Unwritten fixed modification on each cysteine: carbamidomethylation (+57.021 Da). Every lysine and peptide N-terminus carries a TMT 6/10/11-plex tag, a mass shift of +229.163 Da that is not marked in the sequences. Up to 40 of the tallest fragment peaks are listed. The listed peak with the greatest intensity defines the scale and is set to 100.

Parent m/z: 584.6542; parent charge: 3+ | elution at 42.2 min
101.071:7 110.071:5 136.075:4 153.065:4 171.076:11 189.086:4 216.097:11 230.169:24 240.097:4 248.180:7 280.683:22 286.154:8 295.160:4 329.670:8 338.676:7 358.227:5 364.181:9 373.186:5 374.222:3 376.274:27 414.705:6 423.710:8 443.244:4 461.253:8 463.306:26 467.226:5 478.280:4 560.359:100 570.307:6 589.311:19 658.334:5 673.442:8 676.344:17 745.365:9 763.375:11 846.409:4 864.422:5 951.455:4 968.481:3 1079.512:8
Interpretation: SGSQSSTSQLPSK
Certainty: 0.99
Alternative assignments: none found
Molecular formula: C67[13C]8H128N18[15N]2O27; Monoisotopic mass: 1750.9467 Da; Precursor error: -3.4 ppm; Share of listed intensity explained: 77%; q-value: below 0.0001; Protein: CDKN2A-interacting protein (Cdkn2aip, Q8BI72); Residues: 382-394
Interpreted peaks: 101.071 imm Q; 171.076 ST-18 internal; 189.086 ST internal; 216.097 SQ internal; 230.169 intact tag; 280.683 y3(2+); 374.222 b2; 376.274 y1; 443.244 b3-18; 461.253 b3; 463.306 y2; 560.359 y3; 589.311 b4; 658.334 b5-18; 673.442 y4; 676.344 b5; 745.365 b6-18; 763.375 b6; 846.409 b7-18; 864.422 b7; 951.455 b8; 1079.512 b9

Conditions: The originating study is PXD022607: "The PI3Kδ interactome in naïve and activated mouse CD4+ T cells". Species of origin: Mus musculus. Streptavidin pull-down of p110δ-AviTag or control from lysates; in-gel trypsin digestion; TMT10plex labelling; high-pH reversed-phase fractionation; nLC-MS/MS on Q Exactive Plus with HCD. Conditions of this sample: material: CD4+ T cell blasts; extract: streptavidin affinity purification; mixed: p110δ-AviTag vs control pull-down, unstimulated vs TCR-stimulated. Digestion: trypsin. Instrument: Q Exactive Plus (fragmentation by HCD).